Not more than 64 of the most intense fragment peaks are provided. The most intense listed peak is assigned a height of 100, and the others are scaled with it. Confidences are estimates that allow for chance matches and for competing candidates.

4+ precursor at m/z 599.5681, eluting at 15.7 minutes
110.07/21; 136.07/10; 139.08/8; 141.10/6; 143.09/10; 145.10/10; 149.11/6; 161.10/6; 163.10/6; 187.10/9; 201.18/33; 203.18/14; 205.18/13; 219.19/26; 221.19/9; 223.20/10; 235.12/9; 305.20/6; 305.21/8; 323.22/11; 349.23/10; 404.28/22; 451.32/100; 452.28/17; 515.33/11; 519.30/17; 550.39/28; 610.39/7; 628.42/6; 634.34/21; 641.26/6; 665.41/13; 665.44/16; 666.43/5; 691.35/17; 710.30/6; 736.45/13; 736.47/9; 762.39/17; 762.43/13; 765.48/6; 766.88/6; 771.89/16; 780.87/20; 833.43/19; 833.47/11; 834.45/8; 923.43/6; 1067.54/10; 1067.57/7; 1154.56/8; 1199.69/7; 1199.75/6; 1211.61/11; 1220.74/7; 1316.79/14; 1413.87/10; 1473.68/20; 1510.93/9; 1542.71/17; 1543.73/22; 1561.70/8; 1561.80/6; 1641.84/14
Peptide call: [+304.2054]-VDN[+0.9840]GAAPHSGFDSVADVK[+304.2054] - high
Modifications: an iTRAQ 8-plex tag on the N-terminus, deamidation on N3 and an iTRAQ 8-plex tag on K18 | Elemental formula: C90[13C]14H163N27[15N]2O35 | Calculated monoisotopic mass: 2394.2277 Da | Mass error: +6.5 ppm | Source protein: Major facilitator superfamily (MFS) profile domain-containing protein (Ahy_A06g030758, A0A445CXA7) | Observed mass: 2394.243 Da
Peak annotations:
mz,ion
235.12,internal-PH
404.28,b1+
451.32,y1+
519.30,b2+
550.39,y2+
634.34,b3+
665.41,y3+
691.35,b4+
736.45,y4+
762.39,b5+
780.87,b13++
833.43,b6+
923.43,b16++
1067.54,b8+
1154.56,b9+
1211.61,b10+
1473.68,b12+
1542.71,b13-H2O+

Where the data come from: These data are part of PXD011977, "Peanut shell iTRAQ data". Sample organism: Arachis hypogaea. Recorded for this sample: run type: fraction series; material: shell; extract: high-pH reversed-phase peptide fraction; itraq channels: mixed treatment conditions. Protease used: trypsin. Analysis was carried out on TripleTOF 5600.